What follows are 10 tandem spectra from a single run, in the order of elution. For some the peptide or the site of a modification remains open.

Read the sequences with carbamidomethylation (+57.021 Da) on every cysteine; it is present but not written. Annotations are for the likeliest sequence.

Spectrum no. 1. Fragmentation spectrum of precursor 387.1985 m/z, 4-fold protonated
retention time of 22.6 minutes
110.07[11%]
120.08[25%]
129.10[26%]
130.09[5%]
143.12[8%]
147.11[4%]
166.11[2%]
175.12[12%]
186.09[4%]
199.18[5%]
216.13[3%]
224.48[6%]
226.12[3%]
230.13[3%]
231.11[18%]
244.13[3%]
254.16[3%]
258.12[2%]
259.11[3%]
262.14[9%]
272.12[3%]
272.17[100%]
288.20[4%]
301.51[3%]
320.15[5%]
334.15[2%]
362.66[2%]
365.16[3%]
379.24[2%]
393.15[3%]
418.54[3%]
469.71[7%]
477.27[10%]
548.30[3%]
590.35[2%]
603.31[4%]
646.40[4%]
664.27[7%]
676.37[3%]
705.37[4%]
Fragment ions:
- y1-H2O, 129.10
- imm. F, 120.08
- imm. H, 110.07
- y4, 477.27
- y2, 262.14
- b9-H2O(2+), 469.71
- y1-NH3, 130.09
- y6, 705.37
- y1, 147.11
- y2-H2O, 244.13
- b2-NH3, 259.11
- y4-H2O(2+), 230.13
- int. GVD, 272.12
- b2-H2O, 258.12
- b7-H2O(2+), 362.66
- y5, 590.35
- b6-H2O(2+), 334.15
Top hit: QFQSGHGVDLSKDK (confidence 90%)

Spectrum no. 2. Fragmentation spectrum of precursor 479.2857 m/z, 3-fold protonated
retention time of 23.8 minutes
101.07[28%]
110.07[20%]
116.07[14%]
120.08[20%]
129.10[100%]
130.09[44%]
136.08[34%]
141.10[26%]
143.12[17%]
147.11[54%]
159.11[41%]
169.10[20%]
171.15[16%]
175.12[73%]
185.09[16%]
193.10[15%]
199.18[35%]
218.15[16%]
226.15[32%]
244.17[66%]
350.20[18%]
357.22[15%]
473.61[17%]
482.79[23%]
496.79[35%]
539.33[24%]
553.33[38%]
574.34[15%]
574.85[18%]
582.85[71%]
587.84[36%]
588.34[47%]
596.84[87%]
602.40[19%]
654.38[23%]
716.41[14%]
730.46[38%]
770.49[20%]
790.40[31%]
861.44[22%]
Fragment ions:
- y1-H2O, 129.10
- b11(2+), 596.84
- y2, 244.17
- y1, 147.11
- b11-H2O(2+)+i, 588.34
- y1-NH3, 130.09
- b10(2+), 553.33
- b11-H2O(2+), 587.84
- b9(2+), 496.79
- y2-H2O, 226.15
- b6(2+), 350.20
- parent-NH3(3+), 473.61
Top hit: RTPSTRPPVLSPK (confidence 90%)

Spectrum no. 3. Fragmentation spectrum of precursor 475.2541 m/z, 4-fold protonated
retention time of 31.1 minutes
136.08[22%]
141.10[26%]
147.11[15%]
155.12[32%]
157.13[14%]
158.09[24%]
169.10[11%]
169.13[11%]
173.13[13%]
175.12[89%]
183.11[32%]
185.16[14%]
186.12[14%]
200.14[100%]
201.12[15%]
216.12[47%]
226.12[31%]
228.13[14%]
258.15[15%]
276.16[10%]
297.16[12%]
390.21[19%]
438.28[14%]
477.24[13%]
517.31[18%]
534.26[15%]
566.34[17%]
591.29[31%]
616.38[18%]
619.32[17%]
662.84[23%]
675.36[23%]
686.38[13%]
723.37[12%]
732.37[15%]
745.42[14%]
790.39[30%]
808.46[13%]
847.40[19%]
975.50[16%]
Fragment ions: none made
Top hit: unidentified

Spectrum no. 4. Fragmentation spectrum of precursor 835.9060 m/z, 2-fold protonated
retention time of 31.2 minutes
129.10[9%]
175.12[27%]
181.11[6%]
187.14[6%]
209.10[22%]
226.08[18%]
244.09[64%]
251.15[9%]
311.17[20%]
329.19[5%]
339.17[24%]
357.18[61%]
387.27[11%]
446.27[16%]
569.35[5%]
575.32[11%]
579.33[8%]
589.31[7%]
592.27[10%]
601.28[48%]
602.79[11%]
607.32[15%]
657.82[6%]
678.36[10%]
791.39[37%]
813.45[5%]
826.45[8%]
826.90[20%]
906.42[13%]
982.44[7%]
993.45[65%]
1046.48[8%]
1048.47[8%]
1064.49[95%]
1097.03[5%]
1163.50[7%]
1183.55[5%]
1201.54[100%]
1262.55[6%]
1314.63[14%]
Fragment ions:
- y11, 1201.54
- y10, 1064.49
- y9, 993.45
- b2, 244.09
- b3, 357.18
- y11(2+), 601.28
- y7, 791.39
- y1, 175.12
- b3-H2O, 339.17
- int. HA, 209.10
- parent-H2O(2+), 826.90
- b2-H2O, 226.08
- y4, 446.27
- b5, 607.32
- y12, 1314.63
- y8, 906.42
- y5, 575.32
- y11-H2O(2+), 592.27
- b6, 678.36
- int. IH, 251.15
- y10-H2O, 1046.48
- a5, 579.33
- b5-H2O, 589.31
- int. HA-CO, 181.11
- y12(2+), 657.82
- a3, 329.19
Top hit: ENLIHASDSEESAIR (confidence 99%)

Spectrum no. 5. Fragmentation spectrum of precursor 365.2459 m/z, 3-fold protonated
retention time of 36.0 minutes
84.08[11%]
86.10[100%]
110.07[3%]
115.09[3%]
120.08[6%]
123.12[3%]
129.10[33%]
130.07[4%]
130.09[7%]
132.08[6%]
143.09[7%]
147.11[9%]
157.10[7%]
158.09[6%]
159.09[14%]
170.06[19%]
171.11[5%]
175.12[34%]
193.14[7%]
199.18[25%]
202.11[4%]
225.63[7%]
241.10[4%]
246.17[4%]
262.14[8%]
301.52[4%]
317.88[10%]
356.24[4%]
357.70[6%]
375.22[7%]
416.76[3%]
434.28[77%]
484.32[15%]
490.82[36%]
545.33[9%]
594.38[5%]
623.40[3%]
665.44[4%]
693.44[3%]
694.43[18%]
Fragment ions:
- imm. L/I, 86.10
- y8(2+), 434.28
- y9(2+), 490.82
- y1, 175.12
- int. GV-CO, 129.10
- a2, 199.18
- y6-NH3, 694.43
- y4, 484.32
- int. GV, 157.10
- y1-NH3, 158.09
- int. LG, 171.11
- y5-NH3, 623.40
Top hit: LLGVARPIVR (confidence 95%)

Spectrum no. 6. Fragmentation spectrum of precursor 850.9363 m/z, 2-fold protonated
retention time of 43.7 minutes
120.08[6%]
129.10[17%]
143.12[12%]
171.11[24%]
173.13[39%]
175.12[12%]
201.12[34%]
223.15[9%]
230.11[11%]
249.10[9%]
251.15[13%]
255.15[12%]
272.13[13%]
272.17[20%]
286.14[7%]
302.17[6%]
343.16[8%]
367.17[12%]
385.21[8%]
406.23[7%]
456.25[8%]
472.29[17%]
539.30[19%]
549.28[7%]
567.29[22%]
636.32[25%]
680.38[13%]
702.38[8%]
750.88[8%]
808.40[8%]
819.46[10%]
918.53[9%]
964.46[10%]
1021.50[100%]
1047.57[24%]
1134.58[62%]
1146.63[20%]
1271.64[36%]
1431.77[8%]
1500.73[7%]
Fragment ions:
- y9, 1021.50
- y10, 1134.58
- a2, 173.13
- y11, 1271.64
- b2, 201.12
- y11(2+), 636.32
- int. LG, 171.11
- b5, 567.29
- y2, 272.17
- a5, 539.30
- y4, 472.29
- int. HL, 251.15
- b6, 680.38
- y2-NH3, 255.15
- y1, 175.12
- int. LG-CO, 143.12
- int. TQH, 367.17
- int. TQ, 230.11
- int. HL-CO, 223.15
- y13(2+), 750.88
- y6, 702.38
- b5-H2O, 549.28
- int. LGD, 286.14
- imm. F, 120.08
- b3, 302.17
Top hit: TVTQHLGDFTESLPR (confidence 99%)

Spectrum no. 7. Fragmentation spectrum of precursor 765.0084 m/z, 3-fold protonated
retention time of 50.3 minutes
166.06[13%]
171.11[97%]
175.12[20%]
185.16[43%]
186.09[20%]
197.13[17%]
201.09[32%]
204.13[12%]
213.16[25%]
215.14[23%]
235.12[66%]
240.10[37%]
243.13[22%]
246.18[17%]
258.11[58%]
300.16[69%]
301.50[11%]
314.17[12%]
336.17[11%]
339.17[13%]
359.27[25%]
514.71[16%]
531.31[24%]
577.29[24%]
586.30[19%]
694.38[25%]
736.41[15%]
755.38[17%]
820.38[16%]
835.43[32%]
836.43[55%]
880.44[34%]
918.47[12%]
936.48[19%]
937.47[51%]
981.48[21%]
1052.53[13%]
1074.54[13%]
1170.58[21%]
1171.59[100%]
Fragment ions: none made
Top hit: none found

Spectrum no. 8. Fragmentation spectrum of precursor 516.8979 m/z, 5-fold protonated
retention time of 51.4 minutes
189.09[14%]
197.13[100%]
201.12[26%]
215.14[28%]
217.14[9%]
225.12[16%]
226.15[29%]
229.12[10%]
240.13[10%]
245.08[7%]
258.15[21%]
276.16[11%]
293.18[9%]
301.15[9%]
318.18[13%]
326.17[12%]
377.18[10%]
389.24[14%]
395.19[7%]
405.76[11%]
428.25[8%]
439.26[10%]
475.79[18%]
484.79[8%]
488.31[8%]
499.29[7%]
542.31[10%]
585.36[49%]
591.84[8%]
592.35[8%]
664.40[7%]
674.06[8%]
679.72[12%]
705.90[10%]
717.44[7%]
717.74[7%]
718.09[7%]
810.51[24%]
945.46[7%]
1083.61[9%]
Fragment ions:
- int. PV, 197.13
- y5, 585.36
- int. PK, 226.15
- a2, 215.14
- int. SL, 201.12
- y7, 810.51
- y2-H2O, 258.15
- y9-H2O(2+), 475.79
- b2-H2O, 225.12
- int. TS, 189.09
- y3, 389.24
- b3-H2O, 326.17
- y19(3+), 679.72
- y2, 276.16
- y7(2+), 405.76
- int. DL, 229.12
- int. PVLE, 439.26
- y10(2+), 542.31
- y13(2+), 705.90
- y5(2+), 293.18
- y10, 1083.61
- int. GLKE, 428.25
- y4, 488.31
- y11(2+)+i, 592.35
- y11(2+), 591.84
- y9(2+), 484.79
- int. PKPVLE, 664.40
Top hit: ELTSLGLKEAKDLVDGTPKPVLEK (confidence 90%)

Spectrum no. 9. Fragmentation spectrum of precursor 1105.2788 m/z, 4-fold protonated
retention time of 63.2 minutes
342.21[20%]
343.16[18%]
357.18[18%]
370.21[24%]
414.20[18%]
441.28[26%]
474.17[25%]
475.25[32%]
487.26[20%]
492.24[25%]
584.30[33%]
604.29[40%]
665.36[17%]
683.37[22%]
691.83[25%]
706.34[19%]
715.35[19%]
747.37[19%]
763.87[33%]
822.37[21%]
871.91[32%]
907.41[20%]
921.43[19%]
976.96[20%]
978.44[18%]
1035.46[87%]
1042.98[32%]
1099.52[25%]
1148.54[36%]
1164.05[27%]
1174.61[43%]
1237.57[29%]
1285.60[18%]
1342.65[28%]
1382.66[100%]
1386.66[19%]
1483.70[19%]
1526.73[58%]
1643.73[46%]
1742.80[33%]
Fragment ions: none made
Top hit: no peptide assigned

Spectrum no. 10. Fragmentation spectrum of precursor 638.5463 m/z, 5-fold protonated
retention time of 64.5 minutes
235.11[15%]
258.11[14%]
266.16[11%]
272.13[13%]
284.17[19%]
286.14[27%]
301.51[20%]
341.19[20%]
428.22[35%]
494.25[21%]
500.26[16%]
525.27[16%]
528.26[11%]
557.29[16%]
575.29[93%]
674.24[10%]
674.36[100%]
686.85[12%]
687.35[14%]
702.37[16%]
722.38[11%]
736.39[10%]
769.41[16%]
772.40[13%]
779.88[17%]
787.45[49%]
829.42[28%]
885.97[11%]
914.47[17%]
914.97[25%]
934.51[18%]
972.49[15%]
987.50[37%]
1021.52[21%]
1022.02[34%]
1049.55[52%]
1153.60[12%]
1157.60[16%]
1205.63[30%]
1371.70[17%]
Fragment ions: none made
Top hit: no peptide assigned

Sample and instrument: Taxon: Streptomyces peucetius subsp. caesius. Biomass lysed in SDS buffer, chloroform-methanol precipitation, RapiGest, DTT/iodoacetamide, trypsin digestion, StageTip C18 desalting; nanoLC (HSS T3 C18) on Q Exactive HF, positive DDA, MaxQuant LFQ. The sample was digested using trypsin. Fragmentation was carried out by HCD, with Q Exactive HF as the instrument.